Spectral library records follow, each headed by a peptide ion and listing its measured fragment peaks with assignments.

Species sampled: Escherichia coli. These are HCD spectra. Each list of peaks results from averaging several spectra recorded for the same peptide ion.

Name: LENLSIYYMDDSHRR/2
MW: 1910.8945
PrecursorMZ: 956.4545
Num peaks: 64
120.0815 12
129.1027 38
136.0760 53 immonium Y
147.1130 14
175.1194 100 y1
200.1401 21 int NL-CO
215.1391 23 a2
226.1551 12
228.1352 18 int NL
243.1339 49 b2
244.0934 33 int EN
244.1658 54
249.1602 31 int IY-CO
277.1551 12 int IY
284.0701 15
296.1974 10
297.1567 21
301.1876 30
302.6686 13
302.7046 11
304.0427 10
329.1825 11 a3
357.1775 90 b3
375.0799 19
381.2013 9 int SHR
399.2071 10
409.1726 11
410.2408 10
425.2413 10
426.1975 16
430.2315 24
442.2675 16 a4
470.2617 16 b4
494.2672 10
496.2264 10 int DSHR
522.2572 13
529.2968 10 a5
538.2907 17 y4-NH3
539.2857 31 b5-H2O
540.2743 11
555.3125 72 y4
557.2942 15 b5
621.7728 10 y9++
640.3693 26
652.3496 17
653.3237 17
670.3398 42 y5
835.3946 27 y13++
899.3846 15 y7-NH3
925.4553 33
939.4456 12
947.4571 21 p-H2O++
947.9498 35 p-NH3++
968.5131 10
978.4745 10
979.4735 13 b8-NH3
1024.5282 12
1025.5383 18
1062.4463 16 y8-NH3
1108.5273 13
1182.5048 9
1225.5072 29
1338.5865 12 y10-NH3
1425.6212 14 y11-NH3
ID confidence: confident, 99%

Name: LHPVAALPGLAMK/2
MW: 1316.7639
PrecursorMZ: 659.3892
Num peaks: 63
101.0715 6
102.0555 4
104.0534 5 immonium M
110.0718 29 immonium H
112.0874 2
115.0868 2
120.0812 14
129.0662 4
129.1026 22 y1-H2O
130.0866 6 y1-NH3
136.0759 22
138.0662 2
141.1021 2
143.1181 6
147.1130 12 y1
155.0816 3 int PG
157.1338 4
158.0925 2
159.0917 5
166.0614 40
169.0972 3
169.1338 16 int PV-CO
173.1288 5
175.1193 16
178.1341 10
183.1129 3
183.1492 5
185.1651 3
187.1076 6
187.1438 3
197.1288 11 int PV
199.0713 3
199.1807 4
200.1395 3
201.1236 6
207.1605 3
215.1393 4
217.1357 3
223.1556 29 a2
226.1186 3
228.1344 3
234.1239 39
251.1505 100 b2
263.1134 2
278.1535 3 y2
311.2079 3
340.2056 3
348.2030 2 b3
349.1911 3 y3
424.2931 4
470.2433 4 int PGLAM
534.3206 4 y11++
593.8433 3
598.3398 2
606.3627 3
616.3495 43 y6
719.4465 3
729.4357 6 y7
790.4844 4
800.4721 5 y8
871.5090 13 y9
970.5786 4 y10
1067.6290 46 y11
ID confidence: confident, 99%